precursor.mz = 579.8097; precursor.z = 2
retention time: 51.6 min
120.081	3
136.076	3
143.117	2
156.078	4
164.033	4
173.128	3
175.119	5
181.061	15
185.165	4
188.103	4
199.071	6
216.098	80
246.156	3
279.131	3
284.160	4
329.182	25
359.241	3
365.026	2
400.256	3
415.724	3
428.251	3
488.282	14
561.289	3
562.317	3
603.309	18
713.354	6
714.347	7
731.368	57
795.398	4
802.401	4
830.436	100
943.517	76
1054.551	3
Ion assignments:
ion	m/z
y1 +R	175.119
y2 +A	246.156
y3 +L	359.241
y4 +E	488.282
y5 +D	603.309
y6 +Q	731.368
y7 +V	830.436
y7^2	415.724
y8 +I	943.517
b2 +SQ	216.098
b3 +I	329.182
b4 +V	428.251
y6-H2O	713.354
y6-NH3	714.347
y9-NH3	1054.551
b2-NH3	199.071
a2	188.103
a4	400.256
Likeliest peptide: SQIVQDELAR
Confidence: secure, 99%
Also possible: none found
Mods: none | Formula: C48H83N15O18 | Monoisotopic mass: 1157.6041 Da | Mass error: +0.7 ppm | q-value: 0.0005 | Residues whose order the peaks leave open: S1-Q2

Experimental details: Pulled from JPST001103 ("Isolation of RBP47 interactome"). Sample from Arabidopsis thaliana. The sample: material: leaf; extract: anti-GFP immunoprecipitate, on-bead tryptic digest. Peptides were produced with trypsin as the protease. Instrument = LTQ Orbitrap.